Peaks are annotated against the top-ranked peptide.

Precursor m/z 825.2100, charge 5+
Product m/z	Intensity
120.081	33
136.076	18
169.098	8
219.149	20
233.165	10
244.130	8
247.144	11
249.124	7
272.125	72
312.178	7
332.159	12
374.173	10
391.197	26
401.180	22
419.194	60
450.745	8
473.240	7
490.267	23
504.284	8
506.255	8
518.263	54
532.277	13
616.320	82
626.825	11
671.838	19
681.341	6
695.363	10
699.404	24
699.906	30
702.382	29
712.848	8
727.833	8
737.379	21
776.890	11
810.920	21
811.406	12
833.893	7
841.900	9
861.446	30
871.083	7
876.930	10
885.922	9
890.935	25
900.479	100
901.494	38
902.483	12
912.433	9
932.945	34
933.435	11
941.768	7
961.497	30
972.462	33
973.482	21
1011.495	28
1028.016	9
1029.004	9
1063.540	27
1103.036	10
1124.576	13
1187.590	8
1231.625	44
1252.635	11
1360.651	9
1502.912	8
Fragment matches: {"y2+": 312.178, "y6+": 702.382, "y8+": 900.479, "y8++": 450.745, "y9+": 1063.540, "y9++": 532.277, "y11+": 1231.625, "y11++": 616.320, "y13++": 737.379, "y14++": 810.920, "y15++": 861.446, "y17++": 961.497, "b3+": 272.125, "b4+": 419.194, "b5+": 518.263, "y12-H2O++": 671.838, "b4-H2O+": 401.180, "b16-NH3++": 876.930, "a3+": 244.130, "a4+": 391.197, "a5+": 490.267, "PA internal": 169.098, "VF-CO internal": 219.149, "VF internal": 247.144, "TF internal": 249.124, "PAY internal": 332.159, "imm F": 120.081, "imm Y": 136.076}
Potential peptides:
* GDVFVPMESRPDVVLQGN[+0.9840]QMSITFLEPAYPTPGHVHR (0.40)
* GDVFVPMESRPDVVLQ[+0.9840]GNQMSITFLEPAYPTPGHVHR (0.20)
* GDVFVPMESRPDVVLQGNQ[+0.9840]MSITFLEPAYPTPGHVHR (0.15)
* GDVFVPMESRPDVVLQGNQMSITFLEPAYPTPGHVHR via the M+1 peak (0.10)
Protein: Laminin subunit alpha-5 (LAMA5, O15230)
Protein positions: 1723-1759
Neutral mass: 4121.014 Da

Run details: The sample originates from Homo sapiens. The protein sample was treated with trypsin for digestion. Dissociation method: HCD.